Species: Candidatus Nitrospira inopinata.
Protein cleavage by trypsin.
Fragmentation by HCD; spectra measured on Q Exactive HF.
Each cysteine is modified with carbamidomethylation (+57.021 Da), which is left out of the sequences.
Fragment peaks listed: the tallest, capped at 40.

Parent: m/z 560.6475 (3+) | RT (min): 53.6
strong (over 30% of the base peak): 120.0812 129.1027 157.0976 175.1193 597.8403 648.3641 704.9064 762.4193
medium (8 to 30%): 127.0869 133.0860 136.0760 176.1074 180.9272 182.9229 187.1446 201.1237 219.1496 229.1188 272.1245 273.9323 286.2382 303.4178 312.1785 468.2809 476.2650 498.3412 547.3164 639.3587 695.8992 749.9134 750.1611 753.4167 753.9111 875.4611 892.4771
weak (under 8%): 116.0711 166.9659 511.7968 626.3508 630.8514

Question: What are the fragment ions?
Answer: 762.4193 [y(13)^2], 129.1027 [a(1)], 648.3641 [y(11)^2], 704.9064 [y(12)^2], 175.1193 [y(1)], 597.8403 [y(10)^2], 157.0976 [b(1)], 272.1245 [b(2)], 468.2809 [y(3)], 229.1188 [DL internal], 201.1237 [DL-CO internal], 753.9111 [y(13)-NH3^2], 547.3164 [y(9)^2], 312.1785 [y(2)], 695.8992 [y(12)-H2O^2], 639.3587 [y(11)-H2O^2], 892.4771 [y(7)-NH3], 511.7968 [y(8)^2]

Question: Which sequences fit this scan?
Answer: [+43.0058]-IDLTTALLNVDRHR [probable, 85%] / anything else [unlikely, 15%]

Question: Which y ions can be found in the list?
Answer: y1, y2, y3, y8, y9, y10, y11, y12 and y13.

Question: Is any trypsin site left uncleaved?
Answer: Count: 1. Location: after R12.